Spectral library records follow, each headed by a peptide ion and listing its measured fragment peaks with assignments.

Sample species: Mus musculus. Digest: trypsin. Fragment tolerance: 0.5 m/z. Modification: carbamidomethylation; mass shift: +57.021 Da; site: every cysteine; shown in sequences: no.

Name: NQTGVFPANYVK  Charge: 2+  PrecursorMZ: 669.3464
110.2  54%, 120.1  62% imm F, 129.1  100% y1-H2O, 130.2  31%, 132.1  67%, 136.1  68% imm Y, 147.1  31% y1, 155.1  22%, 159.1  20%, 173.1  22%
175.1  33%, 183.1  26%, 212.1  20%, 225.1  24% b2-H2O, 226.1  60% b2-NH3, 227.1  19%, 243.1  61% b2, 244.2  21%, 258.1  19%, 265.1  20%
283.2  26%, 284.2  18%, 321.2  20%, 327.1  20% b3-NH3, 342.1  17%, 344.2  22% b3, 359.2  23%, 366.1  21%, 377.1  20%, 409.1  27% y3
418.3  28%, 429.4  21%, 446.2  38%, 447.3  21%, 460.4  18%, 466.2  20%, 469.8  17%, 485.4  20%, 500.3  18% b5, 506.2  18%
517.2  20%, 523.3  29% y4, 526.4  22%, 545.3  18%, 565.1  30%, 570.3  18%, 575.5  23%, 582.5  17%, 615.5  22%, 641.5  17%
646.2  19%, 664.5  19%, 674.5  18%, 687.5  20%, 691.4  94% y6, 692.4  46% y6 13C, 746.2  20%, 814.5  20%, 821.5  18%, 838.5  58% y7
839.4  22% y7 13C, 850.4  18%, 994.6  41% y9, 1095.6  28% y10
Posterior probability: 99%

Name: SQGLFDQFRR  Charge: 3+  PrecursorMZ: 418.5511
105.1  47%, 110.0  27%, 112.1  12%, 120.1  100% imm F, 129.1  21%, 130.0  11%, 136.1  14%, 143.1  42%, 147.0  11%, 149.0  14%
157.0  8%, 158.0  8%, 171.0  10%, 175.1  54% y1, 181.0  20%, 185.1  10%, 197.1  10%, 216.1  19% b2, 231.1  7%, 233.2  10%
244.2  8%, 261.2  8%, 262.2  9%, 265.6  15%, 273.3  9%, 286.3  12%, 294.4  16%, 295.3  19%, 303.8  85% y4 2+, 314.2  11% y2-NH3
322.0  9%, 326.9  9%, 338.9  10%, 344.2  8%, 347.1  10% y8 3+, 348.1  11%, 361.3  25% y5 2+, 383.9  12%, 397.2  8%, 400.1  9%
401.0  31%, 409.3  9%, 426.4  8%, 434.8  43% y6 2+, 444.3  12%, 450.2  8%, 461.3  11% y3-NH3, 480.1  11%, 491.3  10% y7 2+, 493.9  7%
502.4  8%, 515.3  17%, 519.9  63% y8 2+, 520.8  9%, 572.3  9%, 575.5  32%, 589.4  16% y4-NH3, 661.4  8%, 687.4  8%, 704.3  30%
705.3  11%, 851.5  20%, 852.5  9%, 882.4  8%
Posterior probability: 99%